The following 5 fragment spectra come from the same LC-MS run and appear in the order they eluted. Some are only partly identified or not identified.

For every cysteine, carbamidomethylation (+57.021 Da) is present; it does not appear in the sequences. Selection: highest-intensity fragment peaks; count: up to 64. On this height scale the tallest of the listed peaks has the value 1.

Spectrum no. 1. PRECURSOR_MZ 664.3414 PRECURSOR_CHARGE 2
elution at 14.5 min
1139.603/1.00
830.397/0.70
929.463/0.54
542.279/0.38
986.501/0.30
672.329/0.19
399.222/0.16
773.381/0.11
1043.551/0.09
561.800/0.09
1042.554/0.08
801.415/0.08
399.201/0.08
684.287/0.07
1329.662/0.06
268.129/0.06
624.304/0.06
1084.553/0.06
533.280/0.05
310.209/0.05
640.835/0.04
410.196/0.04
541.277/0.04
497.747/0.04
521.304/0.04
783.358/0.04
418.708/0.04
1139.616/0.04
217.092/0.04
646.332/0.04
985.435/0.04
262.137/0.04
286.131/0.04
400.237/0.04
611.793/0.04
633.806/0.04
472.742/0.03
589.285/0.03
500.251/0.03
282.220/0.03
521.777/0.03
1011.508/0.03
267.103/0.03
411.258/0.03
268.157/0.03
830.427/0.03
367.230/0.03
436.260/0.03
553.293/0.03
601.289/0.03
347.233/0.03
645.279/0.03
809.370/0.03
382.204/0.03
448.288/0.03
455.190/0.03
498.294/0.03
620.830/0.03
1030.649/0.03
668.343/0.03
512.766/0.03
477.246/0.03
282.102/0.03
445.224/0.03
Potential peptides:
1) STPLVGTATTHDK 99%
PTMs: none
Monoisotopic mass: 1326.6779 Da
Backbone bonds with an ion: 11 of 12
Annotated peaks: 262.137 = y2, 268.129 = b3-H2O, 310.209 = internal-PLV, 367.230 = internal-PLVG, 399.201 = y3, 399.222 = b4, 411.258 = internal-TPLV, 455.190 = internal-TTHD, 498.294 = b5, 500.251 = y4, 512.766 = y10-H2O^2, 521.777 = y10^2, 561.800 = y11-NH3^2, 601.289 = y5, 620.830 = y12^2, 672.329 = y6, 773.381 = y7, 830.397 = y8, 929.463 = y9, 1042.554 = y10, 1043.551 = y10 isotope, 1139.603 = y11

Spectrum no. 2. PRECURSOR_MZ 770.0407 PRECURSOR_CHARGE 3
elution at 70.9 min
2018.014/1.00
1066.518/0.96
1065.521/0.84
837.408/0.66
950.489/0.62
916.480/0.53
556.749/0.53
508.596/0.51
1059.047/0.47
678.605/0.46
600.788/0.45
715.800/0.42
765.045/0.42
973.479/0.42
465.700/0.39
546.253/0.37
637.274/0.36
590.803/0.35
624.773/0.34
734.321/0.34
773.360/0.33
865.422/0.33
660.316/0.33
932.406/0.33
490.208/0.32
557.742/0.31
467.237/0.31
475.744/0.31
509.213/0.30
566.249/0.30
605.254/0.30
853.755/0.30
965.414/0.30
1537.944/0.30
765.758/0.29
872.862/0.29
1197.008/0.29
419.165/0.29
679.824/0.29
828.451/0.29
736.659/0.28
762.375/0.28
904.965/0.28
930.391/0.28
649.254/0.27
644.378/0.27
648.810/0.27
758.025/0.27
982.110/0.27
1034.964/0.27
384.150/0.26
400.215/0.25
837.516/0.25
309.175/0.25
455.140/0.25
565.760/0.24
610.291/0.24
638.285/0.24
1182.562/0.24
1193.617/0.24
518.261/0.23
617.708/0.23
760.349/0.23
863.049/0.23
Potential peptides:
1) NEHTGVYELSIDLGQTEFQK 90%
PTMs: none
Monoisotopic mass: 2307.1019 Da
Backbone bonds with an ion: 6 of 19
Annotated peaks: 400.215 = internal-LGQT, 465.700 = b8^2, 467.237 = y8-NH3^2, 475.744 = y8^2, 556.749 = b10-H2O^2, 565.760 = b10^2, 610.291 = a6, 638.285 = b6, 679.824 = b12^2, 762.375 = y6-H2O, 837.408 = y7, 904.965 = y16-H2O^2, 930.391 = b8, 950.489 = y8, 1065.521 = y9, 1066.518 = y9 isotope

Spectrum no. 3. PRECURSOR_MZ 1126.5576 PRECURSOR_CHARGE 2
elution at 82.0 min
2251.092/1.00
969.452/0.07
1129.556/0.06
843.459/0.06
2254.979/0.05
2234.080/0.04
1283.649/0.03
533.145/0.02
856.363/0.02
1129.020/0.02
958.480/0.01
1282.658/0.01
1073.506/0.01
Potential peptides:
1) CPDCPILLPLNDPNGLESVK at M+1 90%
PTMs: only the fixed ones
Monoisotopic mass: 2250.1024 Da
Backbone bonds with an ion: 5 of 19
Annotated peaks: 533.145 = b4, 843.459 = y8, 856.363 = b7, 958.480 = y9, 969.452 = b8, 1282.658 = y12, 2251.092 = precursor

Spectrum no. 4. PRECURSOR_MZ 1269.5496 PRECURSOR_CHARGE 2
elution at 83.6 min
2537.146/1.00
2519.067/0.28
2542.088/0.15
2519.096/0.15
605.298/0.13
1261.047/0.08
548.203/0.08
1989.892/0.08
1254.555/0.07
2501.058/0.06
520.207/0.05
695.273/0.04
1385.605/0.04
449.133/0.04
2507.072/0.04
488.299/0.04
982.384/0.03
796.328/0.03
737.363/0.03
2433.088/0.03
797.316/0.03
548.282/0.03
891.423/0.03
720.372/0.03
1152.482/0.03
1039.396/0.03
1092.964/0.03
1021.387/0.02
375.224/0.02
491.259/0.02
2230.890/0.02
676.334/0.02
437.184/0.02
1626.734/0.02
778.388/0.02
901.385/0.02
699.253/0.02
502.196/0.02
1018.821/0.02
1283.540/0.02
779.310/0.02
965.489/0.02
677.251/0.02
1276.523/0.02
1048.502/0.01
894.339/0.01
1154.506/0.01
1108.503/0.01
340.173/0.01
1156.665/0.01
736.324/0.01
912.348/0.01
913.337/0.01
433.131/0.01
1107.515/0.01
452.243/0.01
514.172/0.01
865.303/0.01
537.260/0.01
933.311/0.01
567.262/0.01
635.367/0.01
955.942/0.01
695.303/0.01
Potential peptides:
1) DNM[+15.9949]GVFTDAGLM[+15.9949]FESNTAGGTNTR 90%
PTMs: oxidation on M3 and oxidation on M12
Monoisotopic mass: 2537.0799 Da
Backbone bonds with an ion: 7 of 23
Annotated peaks: 491.259 = y4, 548.282 = y5, 605.298 = y6, 676.334 = y7, 891.423 = y9, 1107.515 = y11, 1254.555 = y12, 1261.047 = precursor-NH3^2

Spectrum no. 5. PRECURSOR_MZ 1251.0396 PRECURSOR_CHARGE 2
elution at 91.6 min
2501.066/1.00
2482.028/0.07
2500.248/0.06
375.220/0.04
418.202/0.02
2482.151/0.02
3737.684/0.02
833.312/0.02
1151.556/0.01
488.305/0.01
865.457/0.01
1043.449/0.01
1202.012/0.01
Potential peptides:
1) VSETEDGDECLDWNSEFILDK 60%
2) something else 40%
Annotated peaks: 375.220 = y3, 488.305 = y4, 833.312 = b8, 1151.556 = y9, 2501.066 = precursor

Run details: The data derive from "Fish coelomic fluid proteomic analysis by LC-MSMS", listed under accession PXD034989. Digestion was done with trypsin. Acquired on timsTOF Pro.